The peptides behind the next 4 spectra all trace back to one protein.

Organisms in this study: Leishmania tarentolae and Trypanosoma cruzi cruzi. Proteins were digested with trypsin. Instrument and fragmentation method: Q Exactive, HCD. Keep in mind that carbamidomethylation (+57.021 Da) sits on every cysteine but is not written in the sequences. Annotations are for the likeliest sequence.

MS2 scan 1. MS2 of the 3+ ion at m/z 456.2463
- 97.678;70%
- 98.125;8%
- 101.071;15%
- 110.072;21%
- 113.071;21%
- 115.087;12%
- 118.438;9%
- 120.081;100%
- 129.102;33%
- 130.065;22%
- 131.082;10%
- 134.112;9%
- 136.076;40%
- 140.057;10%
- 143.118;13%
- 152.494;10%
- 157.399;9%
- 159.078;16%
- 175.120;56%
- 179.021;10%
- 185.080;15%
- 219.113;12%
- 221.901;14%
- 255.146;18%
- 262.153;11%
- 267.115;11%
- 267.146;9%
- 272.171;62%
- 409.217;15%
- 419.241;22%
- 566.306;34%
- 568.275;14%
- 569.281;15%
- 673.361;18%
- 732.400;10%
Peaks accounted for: y1 175.120; y2 272.171; y3 419.241; y4 566.306; b2 159.078; b7 673.361; y2-NH3 255.146; a2 131.082; imm(Q) 101.071; imm(F) 120.081
Candidate: TGSRLTGQFFPR (confidence 99%)

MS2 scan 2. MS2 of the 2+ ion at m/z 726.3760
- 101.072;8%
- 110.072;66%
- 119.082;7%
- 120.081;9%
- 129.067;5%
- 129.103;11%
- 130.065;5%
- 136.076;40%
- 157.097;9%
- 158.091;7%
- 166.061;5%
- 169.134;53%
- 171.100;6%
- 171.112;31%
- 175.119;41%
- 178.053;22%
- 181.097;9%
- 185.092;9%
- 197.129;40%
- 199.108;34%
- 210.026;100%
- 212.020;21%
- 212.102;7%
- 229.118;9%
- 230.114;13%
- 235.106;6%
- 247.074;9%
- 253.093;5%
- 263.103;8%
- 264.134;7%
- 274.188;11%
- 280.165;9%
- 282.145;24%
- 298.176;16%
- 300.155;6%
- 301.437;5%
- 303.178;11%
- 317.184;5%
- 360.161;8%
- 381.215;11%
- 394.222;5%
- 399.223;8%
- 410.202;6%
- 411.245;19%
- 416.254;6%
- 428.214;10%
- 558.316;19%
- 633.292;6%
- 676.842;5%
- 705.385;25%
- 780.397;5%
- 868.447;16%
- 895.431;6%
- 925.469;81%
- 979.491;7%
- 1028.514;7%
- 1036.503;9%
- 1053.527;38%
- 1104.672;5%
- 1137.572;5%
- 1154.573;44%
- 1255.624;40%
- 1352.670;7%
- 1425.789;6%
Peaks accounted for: y1 175.119; y2 274.188; y3 411.245; y4 558.316; y5 705.385; y6 868.447; y7 925.469; y8 1053.527; y9 1154.573; y10 1255.624; y11 1352.670; y11++ 676.842; b2 197.129; b3 298.176; b4 399.223; y1-NH3 158.091; y3-NH3 394.222; y8-NH3 1036.503; b3-H2O 280.165; b4-H2O 381.215; a2 169.134; internal PT-CO 171.112; internal PT-H2O 181.097; internal PT 199.108; internal TQ-H2O 212.102; internal TQ 230.114; internal PTT-H2O 282.145; internal PTT 300.155; internal PTTQ 428.214; imm(Q) 101.072; imm(H) 110.072; imm(F) 120.081; imm(Y) 136.076
Candidate: VPTTQGYFFHVR (confidence 99%)

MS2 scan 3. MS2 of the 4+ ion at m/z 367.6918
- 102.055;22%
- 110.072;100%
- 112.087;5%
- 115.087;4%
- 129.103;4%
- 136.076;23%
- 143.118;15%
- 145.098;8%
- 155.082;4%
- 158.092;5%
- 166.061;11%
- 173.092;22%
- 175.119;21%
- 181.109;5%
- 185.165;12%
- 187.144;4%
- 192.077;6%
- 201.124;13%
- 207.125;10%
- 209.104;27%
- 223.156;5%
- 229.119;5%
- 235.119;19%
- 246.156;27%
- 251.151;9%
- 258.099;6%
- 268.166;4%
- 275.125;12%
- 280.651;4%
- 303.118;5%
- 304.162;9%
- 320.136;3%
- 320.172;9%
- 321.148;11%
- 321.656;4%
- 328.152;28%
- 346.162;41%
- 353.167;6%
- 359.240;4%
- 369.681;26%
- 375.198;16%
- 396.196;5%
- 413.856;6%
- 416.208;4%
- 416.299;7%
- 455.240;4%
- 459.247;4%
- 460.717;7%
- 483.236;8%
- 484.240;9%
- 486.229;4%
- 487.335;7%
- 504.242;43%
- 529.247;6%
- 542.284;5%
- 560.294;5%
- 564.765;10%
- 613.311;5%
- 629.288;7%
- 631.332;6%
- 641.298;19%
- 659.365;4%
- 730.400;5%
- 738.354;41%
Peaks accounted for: y1 175.119; y2 246.156; y3 375.198; y4 504.242; y5 641.298; y6 738.354; y6++ 369.681; b2 209.104; b3 346.162; b4 459.247; b5 560.294; b5++ 280.651; b6 631.332; b7 730.400; y1-NH3 158.092; y4-H2O 486.229; b3-H2O 328.152; b5-H2O 542.284; a2 181.109; internal TA-CO 145.098; internal TA-H2O 155.082; internal TA 173.092; internal PH-CO 207.125; internal HL-CO 223.156; internal PH 235.119; internal HL 251.151; internal AVP 268.166; internal HH 275.125; imm(E) 102.055; imm(H) 110.072; imm(R-NH3) 112.087
Candidate: AHHLTAVPHEEAR (confidence 99%)

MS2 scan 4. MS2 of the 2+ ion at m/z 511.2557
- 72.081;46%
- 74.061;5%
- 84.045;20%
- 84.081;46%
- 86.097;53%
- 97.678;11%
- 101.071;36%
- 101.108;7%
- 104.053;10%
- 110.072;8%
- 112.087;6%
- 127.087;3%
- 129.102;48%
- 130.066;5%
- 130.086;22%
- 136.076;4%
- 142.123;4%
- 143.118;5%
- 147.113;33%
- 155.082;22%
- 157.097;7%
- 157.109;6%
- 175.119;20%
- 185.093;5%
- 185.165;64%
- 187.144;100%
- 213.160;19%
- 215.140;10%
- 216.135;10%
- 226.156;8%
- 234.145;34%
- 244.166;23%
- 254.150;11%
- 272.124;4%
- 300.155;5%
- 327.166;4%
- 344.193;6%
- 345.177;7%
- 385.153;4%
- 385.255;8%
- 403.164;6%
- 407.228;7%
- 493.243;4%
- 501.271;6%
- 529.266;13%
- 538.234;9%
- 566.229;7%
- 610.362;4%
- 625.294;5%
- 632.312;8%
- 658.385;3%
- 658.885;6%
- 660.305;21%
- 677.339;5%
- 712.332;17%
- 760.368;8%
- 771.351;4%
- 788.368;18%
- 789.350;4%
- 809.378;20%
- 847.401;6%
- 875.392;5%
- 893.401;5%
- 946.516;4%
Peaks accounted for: y1 147.113; y2 234.145; y4 493.243; b3 529.266; b4 660.305; b5 788.368; b6 875.392; y1-H2O 129.102; y1-NH3 130.086; y2-H2O 216.135; y3-H2O 344.193; y3-NH3 345.177; y6-H2O 847.401; a3 501.271; a4 632.312; a5 760.368; imm(Q-NH3) 84.045; imm(K-NH3) 84.081; imm(Q) 101.071; imm(K) 101.108; imm(M) 104.053; imm(R-NH3) 112.087
Candidate: RWWMQSK (confidence 98%)

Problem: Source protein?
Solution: LIM zinc-binding domain-containing protein (LtaPh_3003400, A0A640KMA2, Leishmania tarentolae).

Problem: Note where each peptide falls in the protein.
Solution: RWWMQSK (66-72), AHHLTAVPHEEAR (73-85), VPTTQGYFFHVR (134-145), TGSRLTGQFFPR (196-207).

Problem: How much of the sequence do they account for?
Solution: Covered: 44 of 220 residues = 20%.